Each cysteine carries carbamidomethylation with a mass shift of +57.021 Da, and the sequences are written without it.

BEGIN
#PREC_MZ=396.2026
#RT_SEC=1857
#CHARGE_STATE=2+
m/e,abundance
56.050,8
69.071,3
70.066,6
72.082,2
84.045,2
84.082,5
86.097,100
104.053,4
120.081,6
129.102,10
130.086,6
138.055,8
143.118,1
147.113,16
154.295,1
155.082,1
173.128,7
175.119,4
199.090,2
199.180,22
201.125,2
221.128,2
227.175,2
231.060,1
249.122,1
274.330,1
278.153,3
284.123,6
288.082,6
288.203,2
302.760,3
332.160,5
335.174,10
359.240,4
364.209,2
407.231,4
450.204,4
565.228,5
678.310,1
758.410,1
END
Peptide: IIDDGMK - near certain
Formula: C33H58N8O12S | Theoretical neutral mass: 790.3895 Da | Mass error: +1.5 ppm | Intensity explained: 70% | Backbone bonds with an ion: 6 of 6 | Residues the ladder does not order: none
Assignments: 86.097 (Imm-L/I), 199.180 (a2), 147.113 (y1), 335.174 (y3), 129.102 (y1-H2O), 130.086 (y1-NH3), 288.082 (internal DDG), 565.228 (y5), 84.082 (Imm-K-NH3), 450.204 (y4), 104.053 (Imm-M), 278.153 (y2), 227.175 (b2), 678.310 (y6), 231.060 (internal DD)

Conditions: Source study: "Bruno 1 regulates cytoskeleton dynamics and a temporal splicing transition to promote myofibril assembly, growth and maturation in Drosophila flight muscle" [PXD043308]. Sample species: Drosophila melanogaster. Recorded for this sample: material: flight muscle. Protease used: trypsin. The measurements used Q Exactive HF as the mass spectrometer and HCD for fragmentation.